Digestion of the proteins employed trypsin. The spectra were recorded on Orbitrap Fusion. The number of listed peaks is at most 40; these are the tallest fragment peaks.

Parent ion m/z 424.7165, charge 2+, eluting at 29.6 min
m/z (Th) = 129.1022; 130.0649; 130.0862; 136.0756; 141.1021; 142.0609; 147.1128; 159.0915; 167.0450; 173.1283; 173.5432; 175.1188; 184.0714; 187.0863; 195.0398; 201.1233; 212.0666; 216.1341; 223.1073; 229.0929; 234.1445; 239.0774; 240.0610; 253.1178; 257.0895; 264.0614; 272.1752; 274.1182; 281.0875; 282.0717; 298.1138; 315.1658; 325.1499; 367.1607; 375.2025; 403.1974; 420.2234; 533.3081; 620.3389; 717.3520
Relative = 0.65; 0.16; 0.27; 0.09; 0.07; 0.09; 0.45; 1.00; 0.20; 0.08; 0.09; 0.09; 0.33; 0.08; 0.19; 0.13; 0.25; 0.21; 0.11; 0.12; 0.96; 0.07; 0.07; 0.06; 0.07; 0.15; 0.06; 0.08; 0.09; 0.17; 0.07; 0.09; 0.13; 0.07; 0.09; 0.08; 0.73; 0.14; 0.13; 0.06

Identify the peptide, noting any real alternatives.
#1 NNSLWSK	confident

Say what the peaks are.
y1 (147.11), y2 (234.14), y3 (420.22), y4 (533.31), y5 (620.34), b2 (229.09), y1-H2O (129.10), y1-NH3 (130.09), y2-H2O (216.13), y3-NH3 (403.20), y6-NH3 (717.35), b2-NH3 (212.07), b3-H2O (298.11), internal-SL-CO (173.13), internal-SL (201.12), internal-WS (274.12), internal-NSL (315.17), imm. W (159.09)

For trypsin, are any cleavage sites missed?
No, none.

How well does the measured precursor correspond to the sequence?
Using the theoretical m/z of 424.7167, one obtains an error of -0.4 ppm.

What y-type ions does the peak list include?
y1, y2, y3, y4 and y5.